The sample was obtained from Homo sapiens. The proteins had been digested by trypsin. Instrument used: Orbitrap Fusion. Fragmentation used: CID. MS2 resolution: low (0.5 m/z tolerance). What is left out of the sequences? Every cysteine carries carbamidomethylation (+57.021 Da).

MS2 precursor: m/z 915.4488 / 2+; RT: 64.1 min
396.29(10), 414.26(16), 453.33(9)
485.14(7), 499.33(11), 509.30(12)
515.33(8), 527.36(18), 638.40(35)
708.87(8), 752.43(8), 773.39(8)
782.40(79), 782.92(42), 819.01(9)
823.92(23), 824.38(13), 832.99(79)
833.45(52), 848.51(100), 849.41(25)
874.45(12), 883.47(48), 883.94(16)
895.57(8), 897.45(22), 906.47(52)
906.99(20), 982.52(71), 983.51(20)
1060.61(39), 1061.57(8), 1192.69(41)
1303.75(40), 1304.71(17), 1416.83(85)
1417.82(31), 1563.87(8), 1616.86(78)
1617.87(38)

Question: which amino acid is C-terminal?
Phenylalanine, F.

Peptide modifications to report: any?
Yes. What should be reported: oxidation on M14.

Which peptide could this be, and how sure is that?
GRPPTEPLPDGWIM[Oxidation]TF
Match confidence: 99%

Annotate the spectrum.
848.51 b8
1416.83 b13
782.40 b14^2
832.99 b15^2
1616.86 y14
982.52 y8
906.47 p-18^2
1192.69 y10
1303.75 b12
1060.61 b10
1617.87 y14 iso1
638.40 b6
1417.82 b13 iso1
849.41 b8 iso1
983.51 y8 iso1
527.36 y4
1304.71 b12 iso1
414.26 y3
509.30 b5 or y4-18
396.29 y3-18
708.87 b13^2
752.43 y6-18
1061.57 b10 iso1
1563.87 b14

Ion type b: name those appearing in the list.
b6, b8, b10, b12, b13, b14 and b15.

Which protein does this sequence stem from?
Microprocessor complex subunit DGCR8 (DGCR8, Q8WYQ5), residues 296 to 311.

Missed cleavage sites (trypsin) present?
It has none.